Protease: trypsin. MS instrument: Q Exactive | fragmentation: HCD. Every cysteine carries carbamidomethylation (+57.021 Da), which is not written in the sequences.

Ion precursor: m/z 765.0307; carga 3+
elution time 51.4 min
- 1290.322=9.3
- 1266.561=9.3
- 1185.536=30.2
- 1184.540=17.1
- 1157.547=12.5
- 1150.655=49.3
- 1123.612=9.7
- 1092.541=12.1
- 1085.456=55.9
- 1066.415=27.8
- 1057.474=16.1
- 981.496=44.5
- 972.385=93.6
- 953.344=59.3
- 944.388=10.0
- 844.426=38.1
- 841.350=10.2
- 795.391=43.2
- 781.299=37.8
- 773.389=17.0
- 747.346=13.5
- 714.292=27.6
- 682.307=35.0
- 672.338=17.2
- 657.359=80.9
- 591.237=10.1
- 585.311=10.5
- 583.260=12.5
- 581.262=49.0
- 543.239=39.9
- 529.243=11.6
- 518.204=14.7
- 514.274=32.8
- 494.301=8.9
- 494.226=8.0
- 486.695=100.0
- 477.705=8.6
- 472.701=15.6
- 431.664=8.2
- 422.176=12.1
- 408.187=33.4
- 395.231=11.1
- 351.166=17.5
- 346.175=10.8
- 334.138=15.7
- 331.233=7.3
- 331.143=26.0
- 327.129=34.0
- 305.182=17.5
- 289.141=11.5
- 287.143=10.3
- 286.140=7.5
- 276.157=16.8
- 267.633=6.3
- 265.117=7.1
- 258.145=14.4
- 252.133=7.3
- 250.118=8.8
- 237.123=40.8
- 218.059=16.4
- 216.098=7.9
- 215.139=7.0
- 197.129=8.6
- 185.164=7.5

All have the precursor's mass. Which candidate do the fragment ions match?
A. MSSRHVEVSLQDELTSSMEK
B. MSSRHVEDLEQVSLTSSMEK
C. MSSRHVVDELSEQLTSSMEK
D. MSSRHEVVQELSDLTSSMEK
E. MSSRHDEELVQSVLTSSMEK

Option E.

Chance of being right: 99%
Marked peaks:
276.16 → y2 +EK
494.23 → y4 +SM
581.26 → y5 +S
682.31 → y6 +T
795.39 → y7 +L
981.50 → y9 +SV
714.29 → b6
422.18 → b7++ +E
972.39 → b8 +E
486.70 → b8++
1085.46 → b9 +L
543.24 → b9++
1184.54 → b10 +V
258.15 → y2-H2O
1092.54 → y10-NH3
944.39 → a8
1057.47 → a9